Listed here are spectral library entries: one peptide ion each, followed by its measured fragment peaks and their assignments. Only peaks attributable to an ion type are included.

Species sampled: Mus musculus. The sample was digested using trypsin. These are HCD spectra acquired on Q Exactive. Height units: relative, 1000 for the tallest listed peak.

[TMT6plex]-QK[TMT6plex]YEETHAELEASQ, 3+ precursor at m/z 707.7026
<peaks>
101.0715 [34] <Imm-Q>
102.0555 [101] <Imm-E>
110.0718 [1000] <Imm-H>
136.0757 [56] <Imm-Y>
147.0766 [413] <y1>
217.0822 [185] <y2-NH3>
230.1705 [548] <tag ion>
234.1087 [270] <y2>
314.1721 [33] <int AEL>
358.2278 [30] <b1>
358.2479 [33] <b2 2+>
504.3000 [221] <b4 2+>
568.8213 [454] <b5 2+>
610.3428 [242] <b6-H2O 2+>
619.3458 [788] <b6 2+>
678.8677 [63] <b7-H2O 2+>
679.3708 [93] <b7-H2O 2+ iso1>
687.8752 [278] <b7 2+>
688.3782 [317] <b7 2+ iso1>
723.3934 [152] <b8 2+>
787.9174 [184] <b9 2+>
844.4620 [25] <b10 2+>
1007.5883 [30] <b4>
</peaks>
ID confidence: 99%

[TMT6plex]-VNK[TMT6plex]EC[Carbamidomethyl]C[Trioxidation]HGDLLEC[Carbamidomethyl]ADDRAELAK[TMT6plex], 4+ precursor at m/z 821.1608
<peaks>
110.0718 [167] <Imm-H>
195.0881 [40] <int HG>
230.1706 [989] <tag ion>
301.2442 [201] <a1>
310.1145 [85] <int HGD>
329.2392 [331] <b1>
376.2762 [359] <y1>
400.7738 [193] <b3 2+>
423.1992 [47] <int HGDL>
443.2816 [156] <b2>
447.3138 [292] <y2>
450.2802 [60] <y6-NH3 2+>
458.7933 [706] <y6 2+>
465.2953 [569] <b4 2+>
472.3095 [53] <int NK[TMT6plex]>
516.3071 [1000] <y7 2+>
536.7990 [47] <b5-NH3 2+>
545.3109 [650] <b5 2+>
560.3985 [255] <y3>
573.8211 [44] <y8 2+>
689.3525 [180] <y10 2+>
689.4384 [85] <y4>
689.8566 [185] <y10 2+ iso1>
717.8464 [39] <b8 2+>
744.8690 [50] <y11-H2O 2+>
753.8762 [99] <y11 2+>
760.4777 [178] <y5>
775.3614 [241] <b9 2+>
800.5402 [39] <b3>
810.4184 [167] <y12 2+>
831.9047 [37] <b10 2+>
866.9593 [370] <y13 2+>
915.9644 [47] <y14-NH3 2+>
916.5781 [128] <y6>
924.4738 [107] <y14 2+>
929.5828 [74] <b4>
1021.5151 [297] <y16 2+>
1031.6044 [82] <y7>
</peaks>
ID confidence: 90%

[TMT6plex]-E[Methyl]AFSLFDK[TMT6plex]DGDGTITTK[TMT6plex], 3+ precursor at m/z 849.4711
<peaks>
120.0812 [101] <Imm-F>
201.1235 [19] <int SL>
230.1705 [1000] <tag ion>
345.2339 [142] <a1>
358.2654 [55] <y1-H2O>
373.2288 [311] <b1>
376.2762 [307] <y1>
416.2712 [64] <a2>
444.2662 [261] <b2>
473.2926 [56] <int DK[TMT6plex]>
477.3245 [161] <y2>
563.3410 [44] <a3>
578.3721 [219] <y3>
591.3342 [136] <b3>
645.3398 [80] <int DK[TMT6plex]DG>
650.3732 [30] <a4>
660.3565 [38] <b4-H2O>
678.3670 [173] <b4>
691.4553 [90] <y4>
705.9023 [36] <b8 2+>
735.3909 [25] <int FDK[TMT6plex]D>
747.4330 [138] <y10 2+>
763.4163 [134] <b9 2+>
773.4407 [27] <b5-H2O>
791.4500 [70] <b5>
831.5144 [20] <y6-H2O>
843.8029 [33] <p-NH3 3+>
877.9594 [18] <b12 2+>
878.4677 [29] <b12 2+ iso1>
919.4748 [31] <b13-H2O 2+>
928.4812 [11] <b13 2+>
928.9846 [19] <b13 2+ iso1>
938.5212 [45] <b6>
964.5519 [17] <y7>
965.5594 [18] <y7 iso1>
978.5408 [32] <y14 2+>
1021.5748 [135] <y8>
1053.5471 [156] <b7>
1087.5923 [22] <y16 2+>
1088.0996 [41] <y16 2+ iso1>
1118.5894 [19] <y9-H2O>
1136.5952 [20] <y9>
</peaks>
ID confidence: 90%

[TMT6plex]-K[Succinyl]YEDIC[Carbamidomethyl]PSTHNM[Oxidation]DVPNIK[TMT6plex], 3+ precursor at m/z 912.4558
<peaks>
110.0718 [390] <Imm-H>
133.0432 [64] <Imm-C(cam)>
136.0758 [55] <Imm-Y>
212.1035 [69] <int PN>
230.1705 [881] <tag ion>
239.1142 [56] <int TH>
252.1091 [91] <int HN>
262.0861 [17] <int NM[Oxidation]>
325.1871 [31] <int PNI>
376.2760 [549] <y1>
377.1129 [32] <int NM[Oxidation]D>
408.1407 [36] <int YED>
458.2818 [242] <b1>
489.3605 [158] <y2>
514.1721 [38] <int HNM[Oxidation]D>
537.2426 [29] <int PSTHN>
593.3497 [35] <a2>
603.4021 [105] <y3>
621.3438 [97] <b2>
683.4288 [17] <y4-NH3>
700.4559 [1000] <y4>
722.3937 [35] <a3>
750.3878 [102] <b3>
799.5244 [177] <y5>
837.8834 [42] <b11 2+>
865.4141 [598] <b4>
914.5555 [64] <y6>
978.4995 [194] <b5>
997.5882 [92] <y7-CH4SO>
1110.5415 [71] <a6>
1111.6348 [42] <y8-CH4SO>
1138.5299 [182] <b6>
1322.6118 [36] <b8>
1405.6538 [46] <b9-H2O>
1423.6698 [21] <b9>
</peaks>
ID confidence: 90%